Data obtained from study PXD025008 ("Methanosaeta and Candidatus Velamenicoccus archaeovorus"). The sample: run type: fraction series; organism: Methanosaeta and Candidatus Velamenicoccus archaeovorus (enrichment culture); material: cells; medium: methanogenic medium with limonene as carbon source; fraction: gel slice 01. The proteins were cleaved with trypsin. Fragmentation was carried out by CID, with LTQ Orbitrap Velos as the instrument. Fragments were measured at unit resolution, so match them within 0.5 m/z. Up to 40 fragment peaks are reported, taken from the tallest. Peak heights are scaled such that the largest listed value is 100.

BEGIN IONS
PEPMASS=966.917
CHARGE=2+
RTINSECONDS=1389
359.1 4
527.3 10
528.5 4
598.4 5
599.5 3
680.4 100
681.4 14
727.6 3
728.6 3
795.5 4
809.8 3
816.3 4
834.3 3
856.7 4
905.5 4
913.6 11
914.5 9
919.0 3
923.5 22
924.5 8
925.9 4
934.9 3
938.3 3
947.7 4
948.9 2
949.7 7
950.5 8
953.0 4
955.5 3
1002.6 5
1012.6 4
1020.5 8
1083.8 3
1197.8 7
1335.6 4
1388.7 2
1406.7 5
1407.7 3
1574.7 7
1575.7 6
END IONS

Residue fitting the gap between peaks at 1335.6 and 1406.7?
The residue matching the gap of 71.1 is alanine (A), residue mass 71.0.

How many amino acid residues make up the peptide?
Residues: 19.

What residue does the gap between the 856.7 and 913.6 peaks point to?
With a residue mass of 57.0, glycine (G) matches the gap of 56.9.

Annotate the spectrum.
* 527.3 = y5
* 528.5 = y5 iso1
* 598.4 = y6
* 727.6 = y7
* 856.7 = y8
* 913.6 = y9
* 1002.6 = b10-H2O
* 1012.6 = y10
* 1020.5 = b10
* 1083.8 = y11
* 1197.8 = y13
* 1335.6 = b13
* 1388.7 = b14-H2O
* 1406.7 = b14
* 1407.7 = b14 iso1
* 1574.7 = b16
* 1575.7 = b16 iso1

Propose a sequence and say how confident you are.
#1 M[+15.9949]SQEDEGGAVGEEAPAPSR, 99%

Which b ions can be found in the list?
b10, b13, b14 and b16.